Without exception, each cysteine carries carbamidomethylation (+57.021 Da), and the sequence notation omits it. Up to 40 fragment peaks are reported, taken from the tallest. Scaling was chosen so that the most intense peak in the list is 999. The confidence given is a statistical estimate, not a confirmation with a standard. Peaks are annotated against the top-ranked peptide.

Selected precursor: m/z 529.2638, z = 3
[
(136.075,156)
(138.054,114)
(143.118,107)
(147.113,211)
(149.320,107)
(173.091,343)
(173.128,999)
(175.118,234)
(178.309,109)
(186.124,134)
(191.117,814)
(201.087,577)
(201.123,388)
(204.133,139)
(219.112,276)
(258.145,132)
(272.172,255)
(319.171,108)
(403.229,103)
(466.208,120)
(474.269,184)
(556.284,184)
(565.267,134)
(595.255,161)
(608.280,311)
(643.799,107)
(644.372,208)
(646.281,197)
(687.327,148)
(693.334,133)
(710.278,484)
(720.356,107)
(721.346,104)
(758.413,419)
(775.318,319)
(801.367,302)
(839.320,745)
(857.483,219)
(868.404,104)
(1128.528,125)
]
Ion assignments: y1 (147.113), a2 (173.128), b2 (201.123), y2-NH3 (258.145), y5 (556.284), y13^2 (608.280), y14^2 (643.799), y6 (687.327), y15^2 (693.334), y7 (801.367), y12 (1128.528)
What it could be:
- TVVASGGGGVNMGSHQK (near certain)
Calculated monoisotopic mass: 1584.7678 Da; Precursor error: +1.1 ppm; Bond coverage: 8 of 16; Protein match: Gamma-adducin isoform X1 (ADD3, A0A6J2D163); Position in protein: 347-363; Protein's organism: Zalophus californianus; Specificity: one end was not made by the enzyme; Residues the ladder does not order: T1-V2, G6-V10, G13-Q16

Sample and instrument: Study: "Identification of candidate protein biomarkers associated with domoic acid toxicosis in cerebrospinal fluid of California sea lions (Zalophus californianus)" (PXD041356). The sample analysed here came from Zalophus californianus. Enzymatic digestion was performed using trypsin. The data come from Orbitrap Fusion Lumos.